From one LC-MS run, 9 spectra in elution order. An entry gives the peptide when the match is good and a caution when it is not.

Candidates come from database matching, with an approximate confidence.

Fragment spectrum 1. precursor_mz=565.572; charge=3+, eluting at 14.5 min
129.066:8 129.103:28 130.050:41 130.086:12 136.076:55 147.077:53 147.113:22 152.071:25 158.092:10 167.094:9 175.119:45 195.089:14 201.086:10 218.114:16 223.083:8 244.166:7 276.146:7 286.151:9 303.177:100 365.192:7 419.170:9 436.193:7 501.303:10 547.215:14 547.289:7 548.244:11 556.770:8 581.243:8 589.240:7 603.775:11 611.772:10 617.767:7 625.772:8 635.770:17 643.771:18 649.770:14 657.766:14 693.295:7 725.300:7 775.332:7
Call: M(+15.99)RDQYEQHGH(+15.99)YAQ
How sure: very low, 20%
Lower-ranked matches: M(+15.99)RDQYEQH(+15.99)GHYAQ (very low, 20%)
These differ only in where the modification sits.
Observed mass: 1693.694 Da
Peak labels, taking the likeliest candidate: imm. Y = 136.076; y1 = 147.077; y1-NH3 = 130.050; y2 = 218.114; b10++ = 657.766; y2-NH3 = 201.086; b3 = 419.170; b9++ = 581.243; y1-H2O = 129.066; a2 = 276.146; b6-CH4SO = 775.332

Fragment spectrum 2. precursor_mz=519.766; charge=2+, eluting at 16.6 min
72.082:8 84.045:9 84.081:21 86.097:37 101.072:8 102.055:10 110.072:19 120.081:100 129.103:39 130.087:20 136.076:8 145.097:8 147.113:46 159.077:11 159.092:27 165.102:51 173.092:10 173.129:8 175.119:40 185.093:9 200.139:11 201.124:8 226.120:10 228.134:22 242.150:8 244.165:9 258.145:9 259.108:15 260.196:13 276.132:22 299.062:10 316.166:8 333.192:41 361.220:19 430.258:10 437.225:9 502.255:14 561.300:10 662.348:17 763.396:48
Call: FQTTAEK(+58.01)R
How sure: moderate, 75%
Observed mass: 1037.517 Da
Peak labels: imm. F = 120.081; y6 = 763.396; y1 = 175.119; b2 = 276.132; y2 = 361.220; y5 = 662.348; b2-NH3 = 259.108; imm. E = 102.055; y4 = 561.300; imm. E-H2O = 84.045; y7-H2O++ = 437.225; imm. Q = 101.072

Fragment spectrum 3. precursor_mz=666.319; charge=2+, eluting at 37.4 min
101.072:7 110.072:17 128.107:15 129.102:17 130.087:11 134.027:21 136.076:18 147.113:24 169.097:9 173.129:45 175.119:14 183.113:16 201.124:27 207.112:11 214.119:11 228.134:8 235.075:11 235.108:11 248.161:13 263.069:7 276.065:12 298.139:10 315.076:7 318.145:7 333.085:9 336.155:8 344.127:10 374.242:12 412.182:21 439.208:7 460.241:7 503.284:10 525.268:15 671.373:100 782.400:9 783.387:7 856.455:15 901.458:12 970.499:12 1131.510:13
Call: VTC(+57.02)N(+0.98)GQPAENIK
How sure: very high, 99%
Chemical formula: C54H90N16O21S
Backbone bonds with an ion: 6 of 11
Observed mass: 1330.623 Da
Order not shown by the fragments: V1-T2, C3-N4, G5-Q6, P7-A8, N10-I11
Peak labels: y6 = 671.373; a2 = 173.129; b2 = 201.124; y1 = 147.113; internal PAEN = 412.182; y1-H2O = 129.102; b2-H2O = 183.113; y8 = 856.455; internal PAENI = 525.268; y10 = 1131.510; y3 = 374.242; internal C(+57.02)N(+0.98) = 276.065; y1-NH3 = 130.087; y4 = 503.284; internal PAE = 298.139; internal C(+57.02)N(+0.98)G = 333.085; internal PA = 169.097; y7-NH3 = 782.400; internal NI = 228.134; imm. Q = 101.072

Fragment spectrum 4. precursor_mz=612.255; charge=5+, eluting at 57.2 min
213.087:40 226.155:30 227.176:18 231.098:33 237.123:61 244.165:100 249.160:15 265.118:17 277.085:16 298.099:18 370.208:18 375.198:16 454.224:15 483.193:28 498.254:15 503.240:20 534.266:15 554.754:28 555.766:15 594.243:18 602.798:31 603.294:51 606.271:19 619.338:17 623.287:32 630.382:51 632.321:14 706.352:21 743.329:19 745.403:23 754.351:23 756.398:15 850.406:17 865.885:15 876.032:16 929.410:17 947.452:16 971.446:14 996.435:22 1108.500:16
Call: SNTEETC(+57.02)HQEM(+15.99)ADYVHHLDHC(+57.02)AMPK selected as M+1
How sure: moderate, 80%
Lower-ranked matches: SNTEETC(+57.02)H(+15.99)QEMADYVHHLDHC(+57.02)AMPK selected as M+1 (very low, 10%)
These differ only in where the modification sits.
Observed mass: 3056.239 Da (M+1 peak)
Peak labels, taking the likeliest candidate: y2 = 244.165; y10++ = 623.287; y2-H2O = 226.155; y9++ = 554.754; y12++ = 754.351; y12+++ = 503.240; y5 = 606.271; y6 = 743.329; y9 = 1108.500; y8 = 971.446

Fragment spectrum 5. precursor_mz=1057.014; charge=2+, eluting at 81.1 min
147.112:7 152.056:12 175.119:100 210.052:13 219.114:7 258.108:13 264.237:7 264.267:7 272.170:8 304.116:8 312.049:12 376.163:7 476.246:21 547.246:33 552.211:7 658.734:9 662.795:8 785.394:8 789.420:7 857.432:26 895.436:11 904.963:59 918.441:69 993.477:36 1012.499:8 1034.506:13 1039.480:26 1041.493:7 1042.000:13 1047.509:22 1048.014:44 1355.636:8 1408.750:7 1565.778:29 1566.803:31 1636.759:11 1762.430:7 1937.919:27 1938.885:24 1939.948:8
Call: SSESRPITTSNYLAESVDR selected as M+1
How sure: moderate, 75%
Observed mass: 2112.013 Da (M+1 peak)
Peak labels: y1 = 175.119; y16++ = 904.963; parent-NH3++ = 1048.014; b5 = 547.246; y14 = 1565.778; b18 = 1937.919; parent-H2O++ = 1047.509; y4 = 476.246; b15 = 1636.759; y12 = 1355.636; b3 = 304.116; y7 = 789.420

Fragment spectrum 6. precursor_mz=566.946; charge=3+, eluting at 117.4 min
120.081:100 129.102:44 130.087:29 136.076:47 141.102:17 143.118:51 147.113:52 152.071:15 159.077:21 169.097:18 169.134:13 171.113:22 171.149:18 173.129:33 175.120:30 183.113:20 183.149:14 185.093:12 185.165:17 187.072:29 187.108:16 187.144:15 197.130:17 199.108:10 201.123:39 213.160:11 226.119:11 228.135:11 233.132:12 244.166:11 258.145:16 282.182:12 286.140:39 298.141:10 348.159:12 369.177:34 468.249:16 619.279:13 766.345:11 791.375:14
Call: unidentified
Observed mass: 1697.816 Da

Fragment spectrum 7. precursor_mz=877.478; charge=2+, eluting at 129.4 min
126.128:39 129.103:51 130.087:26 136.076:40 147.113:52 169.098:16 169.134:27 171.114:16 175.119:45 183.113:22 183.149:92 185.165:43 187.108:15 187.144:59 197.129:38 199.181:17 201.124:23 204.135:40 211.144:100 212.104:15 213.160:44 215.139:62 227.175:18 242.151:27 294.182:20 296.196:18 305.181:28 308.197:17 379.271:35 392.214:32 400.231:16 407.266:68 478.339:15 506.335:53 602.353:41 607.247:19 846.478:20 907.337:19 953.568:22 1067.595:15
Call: TLIQLGH(+15.99)EPFPLSTGK
How sure: very low, 30%
Observed mass: 1752.941 Da
Peak labels: b2 = 215.139; a2 = 187.144; y1 = 147.113; y1-H2O = 129.103; y6 = 602.353; y2 = 204.135; b2-H2O = 197.129; y4 = 392.214; y3 = 305.181; y1-NH3 = 130.087; y8 = 846.478; y2-NH3 = 187.108

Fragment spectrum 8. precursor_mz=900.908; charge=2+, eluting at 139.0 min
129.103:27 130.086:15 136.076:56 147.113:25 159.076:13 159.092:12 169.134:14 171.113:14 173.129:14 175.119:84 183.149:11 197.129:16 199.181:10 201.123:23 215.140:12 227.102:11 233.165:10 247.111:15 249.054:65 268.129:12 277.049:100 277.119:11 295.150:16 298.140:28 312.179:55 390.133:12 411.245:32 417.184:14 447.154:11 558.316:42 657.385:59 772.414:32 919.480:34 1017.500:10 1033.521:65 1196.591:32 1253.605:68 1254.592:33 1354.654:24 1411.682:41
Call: DC(+57.02)LGTGYNFDVFVHR selected as M+1
How sure: high, 90%
Chemical formula: C80H114N22O24S
Backbone bonds with an ion: 12 of 14
Observed mass: 1799.801 Da (M+1 peak)
Order not shown by the fragments: D1-L3
Peak labels: y1 = 175.119; y10 = 1253.605; y8 = 1033.521; y5 = 657.385; imm. Y = 136.076; y2 = 312.179; y4 = 558.316; y12 = 1411.682; y7 = 919.480; y3 = 411.245; y9 = 1196.591; y6 = 772.414; y11 = 1354.654; y2-NH3 = 295.150; internal LG = 171.113; internal GT = 159.076

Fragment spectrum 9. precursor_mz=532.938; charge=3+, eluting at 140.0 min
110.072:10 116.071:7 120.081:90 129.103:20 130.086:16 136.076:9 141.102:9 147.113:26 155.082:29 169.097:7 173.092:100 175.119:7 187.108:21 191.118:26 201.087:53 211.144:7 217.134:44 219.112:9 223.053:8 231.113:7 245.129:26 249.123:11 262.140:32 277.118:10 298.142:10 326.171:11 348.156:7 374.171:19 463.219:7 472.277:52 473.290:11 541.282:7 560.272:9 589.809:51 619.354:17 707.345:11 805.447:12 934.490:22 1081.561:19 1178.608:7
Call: AEFAPFEK(+58.01)FPLDK
How sure: moderate, 75%
Observed mass: 1595.792 Da
Peak labels: a2 = 173.092; imm. F = 120.081; b2 = 201.087; y4 = 472.277; y9++ = 589.809; internal PF-CO = 217.134; y2 = 262.140; internal PF = 245.129; y1 = 147.113; internal FA-CO = 191.118; y7 = 934.490; y1-H2O = 129.103; internal PFE = 374.171; y8 = 1081.561; y1-NH3 = 130.086; y6 = 805.447; internal PLD = 326.171; internal EF-CO = 249.123; internal PFEK(+58.01)F = 707.345; internal EF = 277.118; internal FA = 219.112; internal PFEK(+58.01) = 560.272; internal AP-CO = 141.102; y9 = 1178.608; internal FEK(+58.01) = 463.219; internal AP = 169.097; internal PL = 211.144; y8++ = 541.282; b3 = 348.156

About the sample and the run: The study's record names Caenorhabditis elegans and Homo sapiens. Protease: trypsin. Fragment spectra were generated by HCD and measured on Q Exactive HF.